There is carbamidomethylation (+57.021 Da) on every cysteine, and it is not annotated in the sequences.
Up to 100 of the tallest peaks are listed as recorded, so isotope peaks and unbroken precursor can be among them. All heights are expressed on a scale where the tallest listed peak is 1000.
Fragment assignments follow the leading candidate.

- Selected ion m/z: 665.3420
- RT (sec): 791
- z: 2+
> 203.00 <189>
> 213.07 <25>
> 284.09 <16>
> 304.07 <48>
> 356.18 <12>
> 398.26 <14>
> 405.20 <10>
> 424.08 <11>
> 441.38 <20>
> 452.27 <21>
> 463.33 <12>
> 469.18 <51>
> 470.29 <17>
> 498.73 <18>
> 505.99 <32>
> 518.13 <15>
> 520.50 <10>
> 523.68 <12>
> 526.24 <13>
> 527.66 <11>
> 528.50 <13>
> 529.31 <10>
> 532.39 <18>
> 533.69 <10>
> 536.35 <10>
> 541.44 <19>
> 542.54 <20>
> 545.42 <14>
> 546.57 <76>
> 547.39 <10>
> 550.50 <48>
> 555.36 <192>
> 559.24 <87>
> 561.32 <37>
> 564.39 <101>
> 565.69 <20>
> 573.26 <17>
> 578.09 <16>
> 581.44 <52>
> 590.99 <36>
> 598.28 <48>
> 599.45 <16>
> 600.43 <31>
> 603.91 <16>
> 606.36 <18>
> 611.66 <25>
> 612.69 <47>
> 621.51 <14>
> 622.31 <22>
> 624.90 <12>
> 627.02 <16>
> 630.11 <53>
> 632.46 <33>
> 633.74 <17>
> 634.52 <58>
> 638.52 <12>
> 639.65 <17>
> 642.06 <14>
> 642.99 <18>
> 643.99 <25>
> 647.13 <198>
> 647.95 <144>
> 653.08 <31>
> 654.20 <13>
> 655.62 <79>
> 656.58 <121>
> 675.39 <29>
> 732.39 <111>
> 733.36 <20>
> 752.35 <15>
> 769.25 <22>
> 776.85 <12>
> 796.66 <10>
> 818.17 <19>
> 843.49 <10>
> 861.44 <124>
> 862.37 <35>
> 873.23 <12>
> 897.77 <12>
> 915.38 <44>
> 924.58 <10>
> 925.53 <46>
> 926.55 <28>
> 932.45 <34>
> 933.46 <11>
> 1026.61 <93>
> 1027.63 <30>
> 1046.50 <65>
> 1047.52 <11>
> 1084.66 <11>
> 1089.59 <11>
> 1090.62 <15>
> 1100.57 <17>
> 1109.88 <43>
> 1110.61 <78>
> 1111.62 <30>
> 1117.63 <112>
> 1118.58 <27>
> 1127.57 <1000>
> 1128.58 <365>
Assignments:
y2 203.00
b2 213.07
y3 304.07
b5-NH3 452.27
b5 469.18
b5 M+1 470.29
b11-H2O++ 555.36
y11++ 559.24
y5 561.32
b11++ 564.39
b6-NH3 581.44
b6 598.28
b6 M+1 599.45
precursor-H2O++ 656.58
y6 675.39
y7 732.39
y7 M+1 733.36
b8 769.25
y8 861.44
y8 M+1 862.37
y9-NH3 915.38
b9 925.53
b9 M+1 926.55
y9 932.45
y9 M+1 933.46
b10 1026.61
b10 M+1 1027.63
y10 1046.50
y10 M+1 1047.52
b11-NH3 1110.61
b11-NH3 M+1 1111.62
y11 1117.63
y11 M+1 1118.58
b11 1127.57
b11 M+1 1128.58
Best hit: VIANAEGNRTTPS [99%]
PTMs: none
Chemical formula: C54H92N18O21
Monoisotopic mass: 1328.6684 Da
Mass error: +0.8 ppm
Intensity explained: 67%
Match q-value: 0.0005
From protein: Chaperone protein DnaK (dnaK, P17820)
Protein positions: 26-38
Taxon: Bacillus subtilis
Termini: one end was not made by the enzyme
Stretches of unproven order: V1-I2, P12-S13

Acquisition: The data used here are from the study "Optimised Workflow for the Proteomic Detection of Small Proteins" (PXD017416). Organism of origin: Bacillus subtilis subsp. subtilis str. 168. Conditions of this sample: strain: 168 trp+; material: cells (intracellular proteins); extract: Lys-C digest; method: LTQ Orbitrap Elite, CID. Peptides were fragmented with CID. MS2 resolution: low (0.5 m/z tolerance).